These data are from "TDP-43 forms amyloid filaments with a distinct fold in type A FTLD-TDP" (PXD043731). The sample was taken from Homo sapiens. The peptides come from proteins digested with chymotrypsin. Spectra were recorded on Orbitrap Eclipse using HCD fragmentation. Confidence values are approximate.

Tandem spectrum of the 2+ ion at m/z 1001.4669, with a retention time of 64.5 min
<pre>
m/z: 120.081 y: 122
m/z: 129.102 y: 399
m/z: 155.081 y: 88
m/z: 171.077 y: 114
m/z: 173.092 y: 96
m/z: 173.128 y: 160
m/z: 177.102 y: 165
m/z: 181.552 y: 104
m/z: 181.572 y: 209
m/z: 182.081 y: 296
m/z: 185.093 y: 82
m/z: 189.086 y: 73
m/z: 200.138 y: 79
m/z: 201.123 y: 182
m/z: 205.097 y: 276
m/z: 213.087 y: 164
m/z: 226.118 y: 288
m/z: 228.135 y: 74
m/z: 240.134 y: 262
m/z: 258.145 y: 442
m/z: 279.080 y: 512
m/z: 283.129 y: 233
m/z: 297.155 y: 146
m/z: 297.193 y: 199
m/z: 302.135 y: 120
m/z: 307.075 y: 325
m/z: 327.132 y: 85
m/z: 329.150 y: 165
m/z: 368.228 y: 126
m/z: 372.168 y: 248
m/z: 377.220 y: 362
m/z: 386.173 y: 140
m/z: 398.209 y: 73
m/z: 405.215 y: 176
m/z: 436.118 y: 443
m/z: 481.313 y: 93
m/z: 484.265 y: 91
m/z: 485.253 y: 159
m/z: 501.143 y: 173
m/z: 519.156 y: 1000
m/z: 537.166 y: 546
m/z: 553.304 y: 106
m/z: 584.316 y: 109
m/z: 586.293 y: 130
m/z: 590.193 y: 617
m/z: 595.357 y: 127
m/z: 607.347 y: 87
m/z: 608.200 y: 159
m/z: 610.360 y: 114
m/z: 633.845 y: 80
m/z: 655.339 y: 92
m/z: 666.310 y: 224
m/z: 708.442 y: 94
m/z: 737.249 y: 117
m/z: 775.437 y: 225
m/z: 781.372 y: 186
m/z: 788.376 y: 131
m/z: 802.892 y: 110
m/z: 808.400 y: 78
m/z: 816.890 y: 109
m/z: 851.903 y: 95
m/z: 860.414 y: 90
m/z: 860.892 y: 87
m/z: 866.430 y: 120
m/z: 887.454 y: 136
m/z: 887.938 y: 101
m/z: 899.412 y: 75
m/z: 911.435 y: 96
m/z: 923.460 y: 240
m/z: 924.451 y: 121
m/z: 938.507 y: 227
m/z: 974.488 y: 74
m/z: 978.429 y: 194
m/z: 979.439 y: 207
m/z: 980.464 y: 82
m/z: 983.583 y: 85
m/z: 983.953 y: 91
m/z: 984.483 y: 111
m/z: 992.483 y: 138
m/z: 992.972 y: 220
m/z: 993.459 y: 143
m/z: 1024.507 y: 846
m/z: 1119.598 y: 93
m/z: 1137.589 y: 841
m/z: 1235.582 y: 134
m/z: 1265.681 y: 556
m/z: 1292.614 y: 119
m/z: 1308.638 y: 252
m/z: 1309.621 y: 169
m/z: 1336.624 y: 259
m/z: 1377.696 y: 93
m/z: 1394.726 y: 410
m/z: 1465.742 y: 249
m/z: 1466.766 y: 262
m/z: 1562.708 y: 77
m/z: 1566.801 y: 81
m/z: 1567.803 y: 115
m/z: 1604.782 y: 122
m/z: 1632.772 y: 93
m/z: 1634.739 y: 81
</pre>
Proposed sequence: C(+39.99)YETAEKITRTPQASTY
Match confidence: 75%
Measured neutral mass: 2000.919 Da
Assignments:
internal TA-H2O: 155.081
internal ST-H2O: 171.077
internal TA: 173.092
y1: 182.081
internal ST: 189.086
internal PQ: 226.118
internal EK-H2O: 240.134
internal EK: 258.145
a2: 279.080
y2: 283.129
internal PQA: 297.155
internal ETA: 302.135
b2: 307.075
b3: 436.118
b4-H2O: 519.156
b4: 537.166
b5-H2O: 590.193
b5: 608.200
y6: 666.310
b6: 737.249
b13(2+): 781.372
b14(2+): 816.890
b15-NH3(2+): 851.903
b15(2+): 860.414
y8: 923.460
b8: 978.429
b8 iso1: 979.439
y9: 1024.507
y10: 1137.589
b10: 1235.582
y11: 1265.681
b11: 1336.624
y12-NH3: 1377.696
y12: 1394.726
y14: 1566.801
y14 iso1: 1567.803
a14: 1604.782
b14: 1632.772